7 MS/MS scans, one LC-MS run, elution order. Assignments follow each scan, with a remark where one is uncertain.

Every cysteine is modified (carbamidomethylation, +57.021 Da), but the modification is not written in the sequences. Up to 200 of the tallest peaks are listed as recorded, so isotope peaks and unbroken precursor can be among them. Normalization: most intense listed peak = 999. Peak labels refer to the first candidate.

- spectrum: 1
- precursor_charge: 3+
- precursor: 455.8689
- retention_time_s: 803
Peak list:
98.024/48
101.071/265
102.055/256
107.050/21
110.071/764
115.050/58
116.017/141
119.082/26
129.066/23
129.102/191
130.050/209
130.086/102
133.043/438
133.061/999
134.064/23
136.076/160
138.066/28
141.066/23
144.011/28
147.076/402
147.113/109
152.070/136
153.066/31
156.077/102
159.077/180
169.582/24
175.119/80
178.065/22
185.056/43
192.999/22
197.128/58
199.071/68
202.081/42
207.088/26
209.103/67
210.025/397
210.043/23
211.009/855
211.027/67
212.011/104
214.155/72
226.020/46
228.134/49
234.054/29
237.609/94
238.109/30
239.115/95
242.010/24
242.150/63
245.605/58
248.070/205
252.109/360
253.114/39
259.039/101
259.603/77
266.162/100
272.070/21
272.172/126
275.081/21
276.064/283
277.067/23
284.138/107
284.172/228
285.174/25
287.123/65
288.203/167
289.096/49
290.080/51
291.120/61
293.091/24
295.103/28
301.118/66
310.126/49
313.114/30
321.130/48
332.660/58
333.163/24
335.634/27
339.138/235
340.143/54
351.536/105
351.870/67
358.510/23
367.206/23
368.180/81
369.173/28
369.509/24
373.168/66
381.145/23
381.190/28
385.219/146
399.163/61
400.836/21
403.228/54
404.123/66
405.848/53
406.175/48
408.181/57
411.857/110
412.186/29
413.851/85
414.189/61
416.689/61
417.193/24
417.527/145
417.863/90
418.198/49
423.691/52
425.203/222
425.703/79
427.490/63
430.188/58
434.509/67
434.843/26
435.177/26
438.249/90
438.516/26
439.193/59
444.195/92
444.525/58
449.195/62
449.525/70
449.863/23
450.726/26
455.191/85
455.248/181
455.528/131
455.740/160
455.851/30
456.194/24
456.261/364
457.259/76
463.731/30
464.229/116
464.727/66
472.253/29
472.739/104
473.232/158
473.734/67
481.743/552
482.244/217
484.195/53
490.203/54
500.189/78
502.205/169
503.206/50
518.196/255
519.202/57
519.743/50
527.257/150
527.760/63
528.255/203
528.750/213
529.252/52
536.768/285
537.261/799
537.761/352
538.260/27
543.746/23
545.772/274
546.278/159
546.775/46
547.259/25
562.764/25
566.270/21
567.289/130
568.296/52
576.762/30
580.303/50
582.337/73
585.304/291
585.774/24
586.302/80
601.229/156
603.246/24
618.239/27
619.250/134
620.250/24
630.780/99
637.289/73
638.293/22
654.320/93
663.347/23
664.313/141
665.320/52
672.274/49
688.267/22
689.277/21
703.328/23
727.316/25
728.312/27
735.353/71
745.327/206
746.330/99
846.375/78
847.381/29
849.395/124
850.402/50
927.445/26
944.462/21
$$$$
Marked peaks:
y9-NH3 2+ 537.261
Imm-H 110.071
y8 2+ 481.743
Imm-C(cam) 133.043
y1 147.076
y9-NH3 2+ isotope 537.761
y9-H2O 2+ 536.768
b2 276.064
y9 2+ 545.772
Imm-Q 101.071
y7 2+ 425.203
y8 2+ isotope 482.244
y1-NH3 130.050
a2 248.070
y9 2+ isotope 546.278
y8-NH3 2+ 473.232
y4 527.257
y10 3+ 417.527
y5 664.313
y7 849.395
y2 284.138
y8-H2O 2+ 472.739
y10 3+ isotope 417.863
y6 2+ 368.180
y7 2+ isotope 425.703
y6 735.353
y8-NH3 2+ isotope 473.734
b3 404.123
y3 399.163
y7-NH3 2+ 416.689
y5 2+ 332.660
y5 isotope 665.320
y7 isotope 850.402
y10 3+ 2nd isotope 418.198
y9 2+ 2nd isotope 546.775
int(HKD) 381.190
y9-NH3 2+ 2nd isotope 538.260
y7-NH3 2+ isotope 417.193
y5 2+ isotope 333.163
y1-H2O 129.066
b2 isotope 277.067
y8-H2O 944.462
Ranking: {"DCQLNAHKDHQ": "99%"}
PTMs: only the fixed ones
Backbone bonds with an ion: 10 of 10
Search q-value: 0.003
Precursor neutral mass: 1364.585 Da
Residues whose order the peaks leave open: none

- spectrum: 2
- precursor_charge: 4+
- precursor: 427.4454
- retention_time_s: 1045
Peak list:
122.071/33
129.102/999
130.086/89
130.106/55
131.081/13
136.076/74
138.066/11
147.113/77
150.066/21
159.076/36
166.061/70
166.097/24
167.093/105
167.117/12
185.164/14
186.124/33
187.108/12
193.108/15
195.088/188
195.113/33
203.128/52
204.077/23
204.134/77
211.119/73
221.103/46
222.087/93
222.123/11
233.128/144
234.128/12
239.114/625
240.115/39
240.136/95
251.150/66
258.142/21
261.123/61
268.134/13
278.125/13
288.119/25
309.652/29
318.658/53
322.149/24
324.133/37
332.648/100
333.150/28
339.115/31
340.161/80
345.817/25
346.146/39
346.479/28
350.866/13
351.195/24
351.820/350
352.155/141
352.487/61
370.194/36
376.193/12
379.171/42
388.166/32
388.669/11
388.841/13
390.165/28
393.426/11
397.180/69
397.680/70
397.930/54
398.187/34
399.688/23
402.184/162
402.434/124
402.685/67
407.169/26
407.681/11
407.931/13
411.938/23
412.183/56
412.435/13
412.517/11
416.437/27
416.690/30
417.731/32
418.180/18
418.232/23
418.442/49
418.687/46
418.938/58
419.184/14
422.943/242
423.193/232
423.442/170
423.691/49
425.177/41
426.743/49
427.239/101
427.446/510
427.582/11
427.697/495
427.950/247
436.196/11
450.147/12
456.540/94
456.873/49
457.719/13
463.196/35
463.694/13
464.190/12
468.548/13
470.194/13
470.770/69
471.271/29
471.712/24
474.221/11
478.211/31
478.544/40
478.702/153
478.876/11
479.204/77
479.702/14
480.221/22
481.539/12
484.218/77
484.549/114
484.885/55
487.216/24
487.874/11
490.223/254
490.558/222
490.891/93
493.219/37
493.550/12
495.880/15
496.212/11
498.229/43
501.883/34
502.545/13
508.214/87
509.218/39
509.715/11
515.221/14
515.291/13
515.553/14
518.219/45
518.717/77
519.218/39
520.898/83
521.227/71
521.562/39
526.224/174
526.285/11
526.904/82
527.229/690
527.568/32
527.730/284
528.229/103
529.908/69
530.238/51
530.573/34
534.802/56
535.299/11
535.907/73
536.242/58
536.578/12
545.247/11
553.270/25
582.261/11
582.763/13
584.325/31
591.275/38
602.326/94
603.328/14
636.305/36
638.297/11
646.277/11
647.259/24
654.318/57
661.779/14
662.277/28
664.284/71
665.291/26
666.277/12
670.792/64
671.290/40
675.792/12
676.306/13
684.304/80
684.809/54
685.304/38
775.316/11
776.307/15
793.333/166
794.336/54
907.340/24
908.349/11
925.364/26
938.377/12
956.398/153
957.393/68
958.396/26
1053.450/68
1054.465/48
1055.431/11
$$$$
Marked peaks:
y1-H2O 129.102
y9 2+ 527.229
b2 239.114
p 4+ 427.446
p 4+ isotope 427.697
y9 2+ isotope 527.730
y13 3+ 490.223
p 4+ 2nd isotope 427.950
p-H2O 4+ 422.943
p-NH3 4+ 423.193
y13 3+ isotope 490.558
b5 526.224
p-NH3 4+ isotope 423.442
y7 793.333
y14 4+ 402.184
y8 956.398
y8 2+ 478.702
int(PY-CO) 233.128
y14 4+ isotope 402.434
y9 2+ 2nd isotope 528.229
int(EK-H2O) 240.136
y12 3+ 456.540
y13 3+ 2nd isotope 490.891
y1-NH3 130.086
b5-H2O 508.214
b3 340.161
y12 2+ 684.304
y2 204.134
y8 2+ isotope 479.204
y1 147.113
y9-NH3 2+ 518.717
Imm-Y 136.076
a2 211.119
y14 3+ 535.907
b4 397.180
y8 isotope 957.393
y9 1053.450
y14 4+ 2nd isotope 402.685
int(PY) 261.123
y14 3+ isotope 536.242
b6 654.318
y1-H2O isotope 130.106
y12 2+ isotope 684.809
y7 isotope 794.336
b6-H2O 2+ 318.658
p-NH3 4+ 2nd isotope 423.691
y12 3+ isotope 456.873
b2-H2O 221.103
y9-H2O 2+ 518.219
a5 498.229
b4-H2O 379.171
int(HTGE) 425.177
b5-H2O isotope 509.218
y9-NH3 2+ isotope 519.218
b2 isotope 240.115
y10 2+ 591.275
y12 2+ 2nd isotope 685.304
int(TG) 159.076
b6-H2O 636.305
b13 3+ 501.883
b4 isotope 398.187
y2-H2O 186.124
y7-H2O 2+ 388.166
y8 2nd isotope 958.396
int(TGE) 288.119
b3-H2O 322.149
int(EK) 258.142
y7-NH3 776.307
y8 2+ 2nd isotope 479.702
int(TG-CO) 131.081
b8 2+ 457.719
y10-NH3 2+ 582.763
y8-NH3 2+ 470.194
y2-NH3 187.108
y14 3+ 2nd isotope 536.578
y12-NH3 2+ 675.792
b7 2+ 376.193
y8-H2O 938.377
y7-H2O 775.316
y7-H2O 2+ isotope 388.669
Ranking: {"THTGEKPYT(-18.01)CSVCGK": "50%", "THTGEKPYTCS(-18.01)VCGK": "40%"}
Precursor neutral mass: 1705.752 Da

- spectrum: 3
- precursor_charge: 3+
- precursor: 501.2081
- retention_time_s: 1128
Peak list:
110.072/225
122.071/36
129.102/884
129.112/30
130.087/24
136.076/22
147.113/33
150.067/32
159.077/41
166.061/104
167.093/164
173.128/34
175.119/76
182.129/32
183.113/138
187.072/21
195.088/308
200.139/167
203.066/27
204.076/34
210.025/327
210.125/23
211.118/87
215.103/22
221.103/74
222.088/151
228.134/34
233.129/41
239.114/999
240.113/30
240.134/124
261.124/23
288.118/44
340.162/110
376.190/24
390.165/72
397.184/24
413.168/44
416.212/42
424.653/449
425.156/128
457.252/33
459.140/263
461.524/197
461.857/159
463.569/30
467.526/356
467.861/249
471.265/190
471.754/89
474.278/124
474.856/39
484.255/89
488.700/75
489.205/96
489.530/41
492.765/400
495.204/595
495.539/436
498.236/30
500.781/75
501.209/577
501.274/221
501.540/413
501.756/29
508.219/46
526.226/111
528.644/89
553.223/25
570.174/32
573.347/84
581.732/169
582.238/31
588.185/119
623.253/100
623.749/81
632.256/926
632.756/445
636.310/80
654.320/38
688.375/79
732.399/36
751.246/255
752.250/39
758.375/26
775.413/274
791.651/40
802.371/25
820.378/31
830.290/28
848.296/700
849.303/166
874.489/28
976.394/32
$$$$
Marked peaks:
b2 239.114
y10 2+ 632.256
y1-H2O 129.102
y6 848.296
p-H2O 3+ 495.204
p 3+ 501.209
y6 2+ 424.653
y10 2+ isotope 632.756
p-H2O 3+ isotope 495.539
p 3+ isotope 501.540
y11 3+ 467.526
y5 751.246
y11 3+ isotope 467.861
Imm-H 110.072
y9 2+ 581.732
y6 isotope 849.303
y6 2+ isotope 425.156
y4 588.185
b5 526.226
b3 340.162
y10-H2O 2+ 623.253
a2 211.118
b6-H2O 636.310
y7 2+ 488.700
b2-H2O 221.103
b5-H2O 508.219
int(TGE) 288.118
int(PY-CO) 233.129
int(TG) 159.077
y5 isotope 752.250
b6 654.320
y1 147.113
y7 976.394
y4-H2O 570.174
y9 2+ isotope 582.238
a5 498.236
y6-H2O 830.290
y8 2+ 553.223
b4 397.184
y1-NH3 130.087
b7 2+ 376.190
int(PY) 261.124
Imm-Y 136.076
int(GE) 187.072
Ranking: {"THTGEKPYECNK with a calcium ion in place of two protons (+37.947 Da) (unlocalised)": "90%"}
Precursor neutral mass: 1500.602 Da

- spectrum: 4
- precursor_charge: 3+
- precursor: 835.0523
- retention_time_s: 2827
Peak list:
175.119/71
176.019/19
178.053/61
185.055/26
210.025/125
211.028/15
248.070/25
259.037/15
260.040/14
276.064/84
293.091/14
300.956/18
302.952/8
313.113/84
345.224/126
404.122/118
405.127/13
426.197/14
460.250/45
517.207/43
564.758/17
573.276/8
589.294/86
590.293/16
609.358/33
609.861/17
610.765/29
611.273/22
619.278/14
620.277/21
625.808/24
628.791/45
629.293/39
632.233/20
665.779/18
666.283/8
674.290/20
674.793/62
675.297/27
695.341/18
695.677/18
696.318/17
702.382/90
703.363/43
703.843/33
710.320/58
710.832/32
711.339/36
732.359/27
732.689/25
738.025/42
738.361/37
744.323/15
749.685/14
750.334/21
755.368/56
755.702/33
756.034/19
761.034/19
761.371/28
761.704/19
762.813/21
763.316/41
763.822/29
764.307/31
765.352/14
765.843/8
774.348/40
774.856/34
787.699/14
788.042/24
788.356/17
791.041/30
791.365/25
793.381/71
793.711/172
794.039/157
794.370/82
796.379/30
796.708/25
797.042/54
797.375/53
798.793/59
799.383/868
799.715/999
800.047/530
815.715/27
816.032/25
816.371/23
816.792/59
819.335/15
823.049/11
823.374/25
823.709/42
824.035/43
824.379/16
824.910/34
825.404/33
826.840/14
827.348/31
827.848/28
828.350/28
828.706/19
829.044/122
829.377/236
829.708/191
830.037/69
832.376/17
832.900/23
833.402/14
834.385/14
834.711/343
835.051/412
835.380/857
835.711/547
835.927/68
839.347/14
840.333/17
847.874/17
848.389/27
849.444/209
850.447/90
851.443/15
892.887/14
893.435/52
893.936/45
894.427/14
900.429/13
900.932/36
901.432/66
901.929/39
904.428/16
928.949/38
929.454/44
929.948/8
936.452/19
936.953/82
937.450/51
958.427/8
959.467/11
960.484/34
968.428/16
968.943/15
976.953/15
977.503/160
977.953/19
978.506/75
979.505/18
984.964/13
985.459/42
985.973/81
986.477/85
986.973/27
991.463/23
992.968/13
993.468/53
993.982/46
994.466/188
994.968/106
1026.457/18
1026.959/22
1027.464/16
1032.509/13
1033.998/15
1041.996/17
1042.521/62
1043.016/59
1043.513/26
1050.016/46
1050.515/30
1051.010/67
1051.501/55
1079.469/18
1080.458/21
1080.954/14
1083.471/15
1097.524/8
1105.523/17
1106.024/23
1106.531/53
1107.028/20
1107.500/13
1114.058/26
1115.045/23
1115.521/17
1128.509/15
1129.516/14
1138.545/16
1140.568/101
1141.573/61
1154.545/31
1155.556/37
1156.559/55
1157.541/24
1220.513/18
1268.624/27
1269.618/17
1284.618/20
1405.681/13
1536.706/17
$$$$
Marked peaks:
p 3+ isotope 835.380
p 3+ 2nd isotope 835.711
p 3+ 835.051
p-NH3 3+ 829.377
y7 849.444
p-NH3 3+ isotope 829.708
y8 977.503
y3 345.224
p-H2O 3+ 829.044
b3 404.122
y9 1140.568
y7 isotope 850.447
y6 702.382
y5 589.294
b2 276.064
y15 2+ 936.953
y8 isotope 978.506
y1 175.119
p-NH3 3+ 2nd isotope 830.037
y14 2+ 901.432
y9 isotope 1141.573
y19 3+ isotope 797.042
y19 3+ 2nd isotope 797.375
y15 2+ isotope 937.450
y16 2+ 993.982
y4 460.250
b4 517.207
y16-NH3 2+ 985.459
y14 2+ isotope 901.929
y11 2+ 711.339
y8-NH3 960.484
y10 1268.624
a2 248.070
y19 3+ 796.708
y10-H2O 2+ 625.808
y13 2+ 832.900
y8 2nd isotope 979.505
y17-NH3 2+ 1041.996
y12 1536.706
y10 isotope 1269.618
y5 isotope 590.293
b13-NH3 2+ 819.335
y7 2nd isotope 851.443
b7 839.347
y13 2+ isotope 833.402
b3 isotope 405.127
y16-H2O 2+ 984.964
Ranking: {"DCQLNAHKDH(+15.99)QYQFLEDAVR": "65%"}
Precursor neutral mass: 2502.135 Da

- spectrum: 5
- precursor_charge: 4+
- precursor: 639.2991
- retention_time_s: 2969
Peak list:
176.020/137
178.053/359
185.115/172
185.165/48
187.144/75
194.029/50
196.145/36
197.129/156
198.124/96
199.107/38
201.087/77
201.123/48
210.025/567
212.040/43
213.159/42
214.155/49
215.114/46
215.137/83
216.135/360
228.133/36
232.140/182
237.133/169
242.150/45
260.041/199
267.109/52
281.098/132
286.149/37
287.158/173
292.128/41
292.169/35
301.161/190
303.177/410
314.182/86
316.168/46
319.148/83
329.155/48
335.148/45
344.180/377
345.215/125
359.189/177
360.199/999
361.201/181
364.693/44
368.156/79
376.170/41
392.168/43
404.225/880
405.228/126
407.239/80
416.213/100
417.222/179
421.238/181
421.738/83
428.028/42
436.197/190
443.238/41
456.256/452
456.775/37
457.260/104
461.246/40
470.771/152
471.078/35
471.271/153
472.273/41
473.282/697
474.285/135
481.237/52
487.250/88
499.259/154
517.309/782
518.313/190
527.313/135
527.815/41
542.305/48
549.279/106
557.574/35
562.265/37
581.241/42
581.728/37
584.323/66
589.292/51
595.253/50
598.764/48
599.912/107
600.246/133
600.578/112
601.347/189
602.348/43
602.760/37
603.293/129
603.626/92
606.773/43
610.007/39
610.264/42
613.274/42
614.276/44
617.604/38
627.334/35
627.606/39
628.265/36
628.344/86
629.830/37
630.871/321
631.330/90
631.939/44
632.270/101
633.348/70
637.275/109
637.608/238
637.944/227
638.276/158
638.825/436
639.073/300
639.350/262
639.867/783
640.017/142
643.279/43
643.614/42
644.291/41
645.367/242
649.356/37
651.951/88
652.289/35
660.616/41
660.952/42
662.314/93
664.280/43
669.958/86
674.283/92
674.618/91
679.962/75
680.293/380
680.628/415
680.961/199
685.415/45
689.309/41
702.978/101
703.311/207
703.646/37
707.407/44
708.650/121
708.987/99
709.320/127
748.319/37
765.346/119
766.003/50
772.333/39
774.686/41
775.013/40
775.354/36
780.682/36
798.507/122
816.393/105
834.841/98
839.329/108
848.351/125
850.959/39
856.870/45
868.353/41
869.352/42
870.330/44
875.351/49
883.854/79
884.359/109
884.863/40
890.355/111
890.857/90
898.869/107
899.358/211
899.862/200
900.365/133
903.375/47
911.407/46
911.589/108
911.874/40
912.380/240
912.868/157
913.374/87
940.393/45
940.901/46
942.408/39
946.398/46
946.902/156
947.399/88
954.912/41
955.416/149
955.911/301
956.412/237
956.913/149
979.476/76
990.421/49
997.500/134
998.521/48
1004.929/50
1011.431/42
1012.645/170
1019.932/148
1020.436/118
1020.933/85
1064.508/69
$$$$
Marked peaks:
y4 404.225
y5 517.309
y3 303.177
b2 216.135
b16 2+ isotope 955.911
y6 645.367
b16 3+ isotope 637.608
b16 2+ 2nd isotope 956.412
b16 3+ 2nd isotope 637.944
y5 isotope 518.313
y2 232.140
b16 3+ 3rd isotope 638.276
b16-NH3 2+ 946.902
b16 2+ 955.416
b16 2+ 3rd isotope 956.913
y4 isotope 405.228
b15-NH3 2+ 890.355
b16 3+ 637.275
b15 2+ 898.869
b4 416.213
b2-H2O 198.124
b15-NH3 2+ isotope 890.857
b5 487.250
b16-NH3 2+ isotope 947.399
y6-NH3 628.344
y6-H2O 2+ 314.182
b9 979.476
b17 3+ 679.962
b9-H2O 2+ 481.237
y2-NH3 215.114
b16-H2O 2+ 946.398
y8 940.393
b2-NH3 199.107
y3-NH3 286.149
Ranking: {"SKAEAESLYQSKYEELQITAGR + an iron(III) ion in place of three protons (+52.911 Da) (site open)": "40%"}
Precursor neutral mass: 2553.167 Da

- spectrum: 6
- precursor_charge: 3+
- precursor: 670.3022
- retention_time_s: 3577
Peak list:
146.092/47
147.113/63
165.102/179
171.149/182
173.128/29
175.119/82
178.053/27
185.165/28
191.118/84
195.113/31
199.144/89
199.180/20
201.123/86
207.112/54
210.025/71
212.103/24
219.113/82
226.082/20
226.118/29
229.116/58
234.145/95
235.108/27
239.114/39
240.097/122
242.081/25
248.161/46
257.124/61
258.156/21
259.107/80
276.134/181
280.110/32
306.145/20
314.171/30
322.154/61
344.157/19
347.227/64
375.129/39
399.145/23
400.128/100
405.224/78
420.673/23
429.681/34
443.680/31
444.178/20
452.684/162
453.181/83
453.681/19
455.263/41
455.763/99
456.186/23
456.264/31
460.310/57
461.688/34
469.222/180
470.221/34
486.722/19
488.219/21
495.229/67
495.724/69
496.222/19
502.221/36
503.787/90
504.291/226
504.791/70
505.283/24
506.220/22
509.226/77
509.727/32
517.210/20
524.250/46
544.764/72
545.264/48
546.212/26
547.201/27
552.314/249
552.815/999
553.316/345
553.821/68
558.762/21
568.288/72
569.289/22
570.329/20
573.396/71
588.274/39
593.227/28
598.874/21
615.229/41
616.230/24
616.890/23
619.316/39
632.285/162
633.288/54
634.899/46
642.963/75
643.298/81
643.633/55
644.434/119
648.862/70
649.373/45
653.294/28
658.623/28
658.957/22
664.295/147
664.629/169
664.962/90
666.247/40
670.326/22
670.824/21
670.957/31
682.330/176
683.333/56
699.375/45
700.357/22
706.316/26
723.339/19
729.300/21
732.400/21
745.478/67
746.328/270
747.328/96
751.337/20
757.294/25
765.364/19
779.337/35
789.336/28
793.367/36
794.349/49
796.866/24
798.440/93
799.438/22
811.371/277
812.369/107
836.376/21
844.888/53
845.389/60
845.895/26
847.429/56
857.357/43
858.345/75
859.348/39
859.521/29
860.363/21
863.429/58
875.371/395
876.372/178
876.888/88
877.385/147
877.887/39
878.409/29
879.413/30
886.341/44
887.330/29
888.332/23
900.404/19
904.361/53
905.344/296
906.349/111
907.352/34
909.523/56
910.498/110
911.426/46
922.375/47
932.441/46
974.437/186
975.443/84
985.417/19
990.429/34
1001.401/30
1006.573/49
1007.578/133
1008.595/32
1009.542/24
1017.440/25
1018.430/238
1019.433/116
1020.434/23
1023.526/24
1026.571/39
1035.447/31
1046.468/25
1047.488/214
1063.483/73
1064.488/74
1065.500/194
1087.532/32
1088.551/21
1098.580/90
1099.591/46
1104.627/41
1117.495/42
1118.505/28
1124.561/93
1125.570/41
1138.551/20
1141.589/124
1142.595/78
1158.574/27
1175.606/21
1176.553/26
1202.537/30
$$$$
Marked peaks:
y6 875.371
b7-NH3 905.344
y6-CH4SO 811.371
y5 746.328
b8-NH3 1018.430
y7 974.437
y3 469.222
y6 isotope 876.372
y5-CH4SO 682.330
p-H2O 3+ isotope 664.629
b7-H2O 2+ 452.684
y4 632.285
y13 2+ isotope 877.385
p-H2O 3+ 664.295
b2-NH3 240.097
b8-NH3 isotope 1019.433
b7-NH3 isotope 906.349
y6-CH4SO isotope 812.369
b3-NH3 400.128
y5 isotope 747.328
p-H2O 3+ 2nd isotope 664.962
y13 2+ 876.888
y7 isotope 975.443
y1 175.119
y3-CH4SO 405.224
b8-H2O 2+ 509.226
y6-NH3 858.345
y4-CH4SO 568.288
y2 322.154
b2 257.124
y13-CH4SO 2+ isotope 845.389
y5-CH4SO isotope 683.333
y4 isotope 633.288
b7-H2O 904.361
y13-CH4SO 2+ 844.888
b7 922.375
y6-H2O 857.357
b9-NH3 1117.495
y6-NH3 isotope 859.348
y13 2+ 2nd isotope 877.887
b2-H2O 239.114
y3 isotope 470.221
b7-NH3 2nd isotope 907.352
b7 2+ 461.688
b8-H2O 2+ isotope 509.727
y8 1087.532
b8 1035.447
b6-H2O 789.336
b9-NH3 isotope 1118.505
b4-NH3 547.201
y13-CH4SO 2+ 2nd isotope 845.895
b4-H2O 546.212
b8-H2O 1017.440
y12 2+ 796.866
y8-CH4SO 1023.526
b3-H2O 399.145
b8-NH3 2nd isotope 1020.434
y4-CH4SO isotope 569.289
int(FS(+27.99)KD) 506.220
y5-NH3 729.300
y2-CH4SO 258.156
b9-H2O 2+ 558.762
y9-CH4SO 1138.551
y11 2+ 723.339
Ranking: {"QQCFS(+27.99)KDIVENYFM(+15.99)R": "60%", "QQCFSK(+27.99)DIVENYFM(+15.99)R": "25%"}
Precursor neutral mass: 2007.885 Da

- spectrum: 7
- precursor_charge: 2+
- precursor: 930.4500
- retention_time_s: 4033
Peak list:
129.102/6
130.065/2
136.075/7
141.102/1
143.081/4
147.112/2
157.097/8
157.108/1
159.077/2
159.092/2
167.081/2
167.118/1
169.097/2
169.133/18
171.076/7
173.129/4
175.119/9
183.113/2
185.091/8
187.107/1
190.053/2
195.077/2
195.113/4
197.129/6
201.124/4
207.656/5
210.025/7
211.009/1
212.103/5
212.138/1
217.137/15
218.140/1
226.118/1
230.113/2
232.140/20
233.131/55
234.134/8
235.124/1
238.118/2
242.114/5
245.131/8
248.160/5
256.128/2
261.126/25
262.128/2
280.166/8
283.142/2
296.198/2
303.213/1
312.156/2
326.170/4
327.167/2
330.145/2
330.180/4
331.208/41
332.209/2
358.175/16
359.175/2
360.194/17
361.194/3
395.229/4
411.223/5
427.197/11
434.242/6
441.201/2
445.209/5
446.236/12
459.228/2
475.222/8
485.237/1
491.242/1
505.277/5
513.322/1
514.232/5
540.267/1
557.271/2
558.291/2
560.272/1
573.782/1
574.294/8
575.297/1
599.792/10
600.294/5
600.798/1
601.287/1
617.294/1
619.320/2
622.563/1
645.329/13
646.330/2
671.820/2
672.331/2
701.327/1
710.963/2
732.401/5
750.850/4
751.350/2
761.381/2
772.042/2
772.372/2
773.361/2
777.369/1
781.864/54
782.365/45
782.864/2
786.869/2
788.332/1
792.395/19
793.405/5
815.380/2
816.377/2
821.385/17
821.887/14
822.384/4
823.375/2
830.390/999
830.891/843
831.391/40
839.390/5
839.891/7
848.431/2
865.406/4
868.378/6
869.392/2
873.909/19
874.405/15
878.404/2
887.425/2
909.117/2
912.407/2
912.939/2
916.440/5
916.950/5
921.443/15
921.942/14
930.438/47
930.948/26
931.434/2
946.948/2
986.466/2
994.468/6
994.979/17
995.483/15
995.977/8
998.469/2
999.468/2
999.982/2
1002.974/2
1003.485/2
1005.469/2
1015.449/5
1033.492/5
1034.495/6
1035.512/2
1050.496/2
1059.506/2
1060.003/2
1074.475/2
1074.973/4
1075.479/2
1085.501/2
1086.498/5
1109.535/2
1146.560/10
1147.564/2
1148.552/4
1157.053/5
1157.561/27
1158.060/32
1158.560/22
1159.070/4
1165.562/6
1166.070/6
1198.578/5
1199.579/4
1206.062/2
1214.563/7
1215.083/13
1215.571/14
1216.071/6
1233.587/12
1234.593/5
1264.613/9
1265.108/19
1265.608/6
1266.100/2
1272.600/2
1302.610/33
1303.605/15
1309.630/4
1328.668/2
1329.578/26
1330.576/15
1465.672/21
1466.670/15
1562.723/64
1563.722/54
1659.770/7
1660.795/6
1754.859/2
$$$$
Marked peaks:
y15 2+ 830.390
y15 2+ isotope 830.891
y14 1562.723
y14 isotope 1563.722
y14 2+ 781.864
y14 2+ isotope 782.365
y3 331.208
y15 2+ 2nd isotope 831.391
y12 1302.610
y13 1465.672
y2 232.140
y7 792.395
y16 2+ 873.909
y15-H2O 2+ 821.385
int(PPY) 358.175
y8 921.443
y16 2+ isotope 874.405
y12 isotope 1303.605
y13 isotope 1466.670
y15-H2O 2+ isotope 821.887
y6 645.329
y4 446.236
y11 1233.587
int(PPYS(-18.01)) 427.197
y10 1146.560
y1 175.119
y5 574.294
int(SP) 185.091
b3-H2O 280.166
int(VG) 157.097
y15 1659.770
Imm-Y 136.075
int(VG-CO) 129.102
y11 isotope 1234.593
y7 isotope 793.405
int(SPPY) 445.209
int(PPYS(-18.01)S) 514.232
b2 201.124
int(PP) 195.113
y15-H2O 2+ 2nd isotope 822.384
a2 173.129
b4 395.229
int(SP-H2O) 167.081
y6 isotope 646.330
y3 isotope 332.209
int(PPY) isotope 359.175
y10 isotope 1147.564
b5 558.291
y5-NH3 557.271
b10-H2O 1050.496
b2-H2O 183.113
y14 2+ 2nd isotope 782.864
int(PYS(-18.01)) 330.145
y1-H2O 157.108
y11 2+ 617.294
int(PQ) 226.118
int(PQEFAQ) 701.327
y10 2+ 573.782
y5 isotope 575.297
int(PP-CO) 167.118
Ranking: {"LSPPYS(-18.01)SPQEFAQDVGR": "85%"}
PTMs: dehydration on S6
Backbone bonds with an ion: 15 of 16
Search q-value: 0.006
Precursor neutral mass: 1858.885 Da
Residues whose order the peaks leave open: P8-Q9

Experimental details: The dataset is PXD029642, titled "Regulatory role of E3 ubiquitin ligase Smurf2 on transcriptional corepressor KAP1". Origin (species): Homo sapiens. Conditions of this sample: strain: HEK293T; material: cells; genotype: FLAG-KAP1 overexpression. Digestion protease: trypsin. Instrument: Q Exactive, HCD.